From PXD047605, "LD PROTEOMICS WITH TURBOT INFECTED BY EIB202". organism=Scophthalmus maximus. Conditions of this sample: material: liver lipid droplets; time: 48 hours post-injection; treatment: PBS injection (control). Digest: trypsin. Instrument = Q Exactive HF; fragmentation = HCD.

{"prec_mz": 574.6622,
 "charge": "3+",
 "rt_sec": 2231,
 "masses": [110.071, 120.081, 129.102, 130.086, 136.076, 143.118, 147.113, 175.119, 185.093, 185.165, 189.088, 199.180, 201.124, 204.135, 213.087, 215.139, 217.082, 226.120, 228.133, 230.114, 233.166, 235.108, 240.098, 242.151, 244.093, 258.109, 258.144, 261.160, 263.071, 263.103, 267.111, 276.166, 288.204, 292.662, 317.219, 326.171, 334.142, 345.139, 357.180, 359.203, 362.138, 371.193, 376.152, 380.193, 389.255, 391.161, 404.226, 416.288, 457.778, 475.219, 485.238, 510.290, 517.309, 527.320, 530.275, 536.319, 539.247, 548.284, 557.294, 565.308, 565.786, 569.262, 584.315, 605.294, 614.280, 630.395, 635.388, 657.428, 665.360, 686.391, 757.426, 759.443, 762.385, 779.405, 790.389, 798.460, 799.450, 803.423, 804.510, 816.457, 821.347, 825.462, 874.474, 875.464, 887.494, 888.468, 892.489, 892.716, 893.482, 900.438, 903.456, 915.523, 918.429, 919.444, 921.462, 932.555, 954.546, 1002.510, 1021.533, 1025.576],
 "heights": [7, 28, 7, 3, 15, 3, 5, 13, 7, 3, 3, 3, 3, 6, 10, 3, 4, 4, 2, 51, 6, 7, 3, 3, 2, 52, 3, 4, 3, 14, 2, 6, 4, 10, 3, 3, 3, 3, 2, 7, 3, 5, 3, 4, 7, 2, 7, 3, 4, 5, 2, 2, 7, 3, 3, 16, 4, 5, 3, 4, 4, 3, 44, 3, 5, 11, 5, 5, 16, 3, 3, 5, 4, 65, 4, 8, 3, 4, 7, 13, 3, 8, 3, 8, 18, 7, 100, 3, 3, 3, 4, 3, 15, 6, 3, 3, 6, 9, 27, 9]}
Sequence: ILHTVAYVGALPQPSR - 98%
Monoisotopic mass: 1720.9624 Da
Intensity explained: 16%
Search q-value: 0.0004
Protein: Microsomal glutathione S-transferase 1 (F2P81_009655, A0A6A4T7X9)
Residues: 128-143
Order not shown by the fragments: I1-A6, P12-Q13, P14-S15
Peaks accounted for: 175.119 is y1, 359.203 is y3, 584.315 is y5, 292.662 is y5++, 825.462 is y8, 635.388 is b6, 798.460 is b7, 954.546 is b9, 1025.576 is b10, 404.226 is y8-H2O++, 199.180 is a2, 110.071 is imm. H, 136.076 is imm. Y
Looks chimeric with: FDAGELITQR (2+), giving 263.103 is b2, 334.142 is b3, 391.161 is b4, 517.309 is y4, 630.395 is y5, 816.457 is y7, 887.494 is y8